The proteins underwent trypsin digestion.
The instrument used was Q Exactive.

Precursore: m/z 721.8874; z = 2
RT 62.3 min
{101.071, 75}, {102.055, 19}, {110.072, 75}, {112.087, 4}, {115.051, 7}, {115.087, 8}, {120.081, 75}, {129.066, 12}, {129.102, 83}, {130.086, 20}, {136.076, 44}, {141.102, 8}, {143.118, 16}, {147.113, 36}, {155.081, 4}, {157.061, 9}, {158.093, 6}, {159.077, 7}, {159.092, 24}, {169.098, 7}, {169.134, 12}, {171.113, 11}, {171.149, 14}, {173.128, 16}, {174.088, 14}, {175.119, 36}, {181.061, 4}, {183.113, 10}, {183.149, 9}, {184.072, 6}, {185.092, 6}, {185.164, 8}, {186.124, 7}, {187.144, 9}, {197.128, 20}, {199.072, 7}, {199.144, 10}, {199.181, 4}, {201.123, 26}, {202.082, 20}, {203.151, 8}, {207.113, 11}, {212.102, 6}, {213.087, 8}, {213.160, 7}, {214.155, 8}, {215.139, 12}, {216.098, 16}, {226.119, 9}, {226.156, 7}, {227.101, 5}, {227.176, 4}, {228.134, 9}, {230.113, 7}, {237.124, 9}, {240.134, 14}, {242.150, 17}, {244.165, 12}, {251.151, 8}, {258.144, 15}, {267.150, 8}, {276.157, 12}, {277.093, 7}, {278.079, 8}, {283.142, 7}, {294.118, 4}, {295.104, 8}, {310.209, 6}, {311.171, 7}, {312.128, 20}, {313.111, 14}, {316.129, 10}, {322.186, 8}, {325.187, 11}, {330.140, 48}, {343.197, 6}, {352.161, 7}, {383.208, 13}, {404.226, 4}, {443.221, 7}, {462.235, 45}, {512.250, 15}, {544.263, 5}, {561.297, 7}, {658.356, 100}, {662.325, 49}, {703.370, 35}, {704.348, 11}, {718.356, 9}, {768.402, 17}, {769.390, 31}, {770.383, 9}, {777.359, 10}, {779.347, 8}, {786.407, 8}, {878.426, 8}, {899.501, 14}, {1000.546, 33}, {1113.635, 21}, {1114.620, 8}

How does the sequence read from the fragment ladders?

For the precursor at m/z 721.8874 in charge state 2+, the neutral mass is 1441.760 Da.

From the C-terminus, the y series, with water plus one proton (19.018) as its origin:
y1 147.113: +128.095 = K
y2 276.157: +129.044 = E
y3 462.235: +186.078 = W
y4 561.297: +99.062 = V
y5 658.356: +97.059 = P
y6 786.407: +128.051 = Q
y7 899.501: +113.094 = L/I
y8 1000.546: +101.045 = T
y9 1113.635: +113.089 = L/I
From the final y ion to the full peptide (MH+): 329.13 = a gap, left open

The b series goes from the N-terminus, and its starting value is a proton (1.007):
b2 202.082: +201.075 = possibly N + S (order not shown)
b3 330.140: +128.058 = Q
b4 443.221: +113.081 = L/I
b5 544.263: +101.042 = T

Reading, N- to C-terminus: [201.075 Da]QLTLQPVWEK (unresolved stretches are given as masses). Any L could be I.

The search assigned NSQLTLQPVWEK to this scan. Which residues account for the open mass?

NS weighs 201.075, for the gap of 201.075.
The peptide's calculated mass is 1441.757 Da.

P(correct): 99%
Assignments:
147.113,y1 +K
276.157,y2 +E
462.235,y3 +W
561.297,y4 +V
658.356,y5 +P
786.407,y6 +Q
899.501,y7 +L
1000.546,y8 +T
1113.635,y9 +L
202.082,b2 +NS
330.140,b3 +Q
443.221,b4 +L
544.263,b5 +T
129.102,y1-18
130.086,y1-17
258.144,y2-18
769.390,y6-17
184.072,b2-18
312.128,b3-18
313.111,b3-17
768.402,b7-17
174.088,a2
325.187,internal QPV
343.197,internal QLT
383.208,internal PVW
512.250,internal PVWE
101.071,immonium Q
102.055,immonium E
159.092,immonium W